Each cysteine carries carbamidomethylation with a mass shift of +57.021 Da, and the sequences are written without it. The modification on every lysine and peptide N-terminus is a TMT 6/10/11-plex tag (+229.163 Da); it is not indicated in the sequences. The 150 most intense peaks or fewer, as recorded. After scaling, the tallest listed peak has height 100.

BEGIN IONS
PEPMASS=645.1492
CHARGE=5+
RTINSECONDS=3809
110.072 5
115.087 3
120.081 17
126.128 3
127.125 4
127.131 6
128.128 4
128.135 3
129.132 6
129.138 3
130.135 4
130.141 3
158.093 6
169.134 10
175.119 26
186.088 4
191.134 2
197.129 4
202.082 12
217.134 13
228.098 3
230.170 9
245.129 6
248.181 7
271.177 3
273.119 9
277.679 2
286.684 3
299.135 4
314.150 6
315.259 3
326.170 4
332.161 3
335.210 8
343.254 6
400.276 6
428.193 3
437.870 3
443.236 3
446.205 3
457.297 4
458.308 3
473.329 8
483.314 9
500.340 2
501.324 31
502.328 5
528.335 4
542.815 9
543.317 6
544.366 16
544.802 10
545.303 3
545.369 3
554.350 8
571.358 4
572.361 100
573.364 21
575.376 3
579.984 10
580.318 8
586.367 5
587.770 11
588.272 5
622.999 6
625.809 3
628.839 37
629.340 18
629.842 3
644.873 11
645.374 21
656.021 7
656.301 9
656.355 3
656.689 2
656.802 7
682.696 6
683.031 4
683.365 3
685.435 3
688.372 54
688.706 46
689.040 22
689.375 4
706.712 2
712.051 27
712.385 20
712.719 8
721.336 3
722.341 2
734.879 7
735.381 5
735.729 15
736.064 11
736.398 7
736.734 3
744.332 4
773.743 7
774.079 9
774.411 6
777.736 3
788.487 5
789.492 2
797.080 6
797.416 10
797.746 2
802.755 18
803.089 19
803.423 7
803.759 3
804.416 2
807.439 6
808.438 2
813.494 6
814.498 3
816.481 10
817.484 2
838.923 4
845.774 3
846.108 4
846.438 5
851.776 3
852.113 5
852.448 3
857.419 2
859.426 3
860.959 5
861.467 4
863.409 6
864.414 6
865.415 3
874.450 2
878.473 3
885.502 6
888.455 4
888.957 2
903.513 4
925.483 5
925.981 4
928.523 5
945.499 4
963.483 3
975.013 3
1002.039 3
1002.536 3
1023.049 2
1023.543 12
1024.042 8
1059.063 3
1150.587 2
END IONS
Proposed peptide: LGTAPFSNAAPVELRPDGDRDQVQAVIR, probability 0.99
Calculated monoisotopic mass: 3220.7156 Da; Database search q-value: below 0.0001; Measured neutral mass: 3220.710 Da
Annotation:
b4: 572.361
y18+++: 688.372
y18+++ iso1: 688.706
y11++: 628.839
b3: 501.324
y19+++: 712.051
y1: 175.119
y18+++ iso2: 689.040
b4 iso1: 573.364
y19+++ iso1: 712.385
y22+++ iso1: 803.089
y22+++: 802.755
y11++ iso1: 629.340
immonium F: 120.081
a4: 544.366
y20+++: 735.729
int. PF-CO: 217.134
y18-NH3++: 1023.543
int. SN: 202.082
y20+++ iso1: 736.064
b6: 816.481
y15+++: 579.984
int. PV-CO: 169.134
y9++: 542.815
cleaved tag: 230.170
int. SNA: 273.119
y21+++ iso1: 774.079
b3-H2O: 483.314
y18-NH3++ iso1: 1024.042
y15+++ iso1: 580.318
b4-H2O: 554.350
a3: 473.329
y19+++ iso2: 712.719
y20+++ iso2: 736.398
y21+++: 773.743
y22+++ iso2: 803.423
y17+++: 656.021
y13++: 734.879
y21+++ iso2: 774.411
reporter: 127.131
int. PFS-H2O: 314.150
y7: 813.494
y1-NH3: 158.093
b7-H2O: 885.502
b1: 343.254
y9++ iso1: 543.317
y16+++: 622.999
b2: 400.276
reporter: 129.132
int. PF: 245.129
a6: 788.487
y16-NH3++: 925.483
y13++ iso1: 735.381
y5: 586.367
y23+++ iso1: 852.113
b3 iso1: 502.328
y15-NH3++: 860.959
y8: 928.523
reporter: 127.125
int. PV: 197.129
b7: 903.513
int. NA: 186.088
y18+++ iso3: 689.375
reporter: 130.135
y15-NH3++ iso1: 861.467
y16-NH3++ iso1: 925.981
reporter: 128.128
int. PVE: 326.170
y23+++: 851.776
reporter: 128.135
reporter: 126.128
reporter: 129.138
reporter: 130.141
y22+++ iso3: 803.759
y11++ iso2: 629.842
b17-NH3++: 975.013
y4: 458.308
y19-NH3++: 1059.063
int. PFSN: 446.205
y6: 685.435
a1: 315.259
a4 iso1: 545.369
y20+++ iso3: 736.734
y7 iso1: 814.498
y17+++ iso1: 656.355
y2-NH3: 271.177
int. PFS: 332.161
y23+++ iso2: 852.448
a6 iso1: 789.492
y18-H2O++: 1023.049
b6 iso1: 817.484
y14-NH3++: 804.416
y17+++ iso2: 656.689

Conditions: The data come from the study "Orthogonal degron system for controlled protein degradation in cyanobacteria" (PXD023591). The sample is from Synechococcus elongatus PCC 7942 = FACHB-805. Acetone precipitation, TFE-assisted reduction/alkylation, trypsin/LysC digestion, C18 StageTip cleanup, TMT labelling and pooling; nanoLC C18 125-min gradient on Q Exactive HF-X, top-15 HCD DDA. Sample conditions: strain: PCC 7942; method: TMT labelling, nanoLC-MS/MS Q Exactive HF-X, HCD DDA; mixed conditions: uninduced, 2 h induced, 4 h induced degron system (3 replicates each). Peptides were produced with trypsin as the protease.